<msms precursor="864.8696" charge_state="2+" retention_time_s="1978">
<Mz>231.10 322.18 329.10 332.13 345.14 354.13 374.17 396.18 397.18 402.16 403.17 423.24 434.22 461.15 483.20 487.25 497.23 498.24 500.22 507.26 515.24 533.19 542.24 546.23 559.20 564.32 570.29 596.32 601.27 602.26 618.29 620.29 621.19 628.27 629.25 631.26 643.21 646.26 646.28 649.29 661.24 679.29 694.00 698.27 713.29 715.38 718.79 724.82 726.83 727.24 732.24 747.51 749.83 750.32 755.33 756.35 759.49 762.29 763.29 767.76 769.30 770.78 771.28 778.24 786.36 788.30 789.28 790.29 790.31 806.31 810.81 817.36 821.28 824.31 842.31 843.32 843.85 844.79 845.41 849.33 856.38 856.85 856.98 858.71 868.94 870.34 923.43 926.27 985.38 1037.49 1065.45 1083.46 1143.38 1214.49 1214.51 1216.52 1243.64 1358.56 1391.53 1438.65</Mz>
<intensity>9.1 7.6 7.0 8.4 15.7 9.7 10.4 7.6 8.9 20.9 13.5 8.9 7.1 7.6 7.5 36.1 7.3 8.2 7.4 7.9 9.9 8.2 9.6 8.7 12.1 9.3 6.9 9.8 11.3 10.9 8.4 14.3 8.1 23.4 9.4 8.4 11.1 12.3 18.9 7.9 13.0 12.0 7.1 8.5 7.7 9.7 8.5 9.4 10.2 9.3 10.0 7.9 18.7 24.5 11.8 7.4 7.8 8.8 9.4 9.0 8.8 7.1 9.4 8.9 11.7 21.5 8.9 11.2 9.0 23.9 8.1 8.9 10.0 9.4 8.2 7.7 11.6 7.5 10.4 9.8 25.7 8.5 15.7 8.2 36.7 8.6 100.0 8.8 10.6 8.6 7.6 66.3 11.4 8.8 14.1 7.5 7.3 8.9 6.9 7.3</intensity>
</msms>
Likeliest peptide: TENGLMC[+57.0215]PAC[+57.0215]TATFR - 99%
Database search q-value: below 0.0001; Measured neutral mass: 1727.725 Da
Ion assignments:
231.10: b(2)
322.18: y(2)
345.14: b(3)
374.17: a(4)
402.16: b(4)
423.24: y(3)
497.23: b(5)-18
515.24: b(5)
542.24: y(9)^2
602.26: internal-PAC[+57.0215]TAT
618.29: a(6)
628.27: b(6)-18
629.25: b(6)-17
646.28: b(6)
749.83: y(13)^2
750.32: y(13)^2 iso1
788.30: b(7)-18
789.28: b(7)-17
806.31: b(7)
923.43: y(8)
1065.45: y(9)-18
1083.46: y(9)
1214.51: y(10)

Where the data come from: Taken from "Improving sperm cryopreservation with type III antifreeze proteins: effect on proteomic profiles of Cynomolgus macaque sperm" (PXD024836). Sample details: organism: Macaca fascicularis; material: sperm. enzyme=trypsin. Which instrument? timsTOF Pro.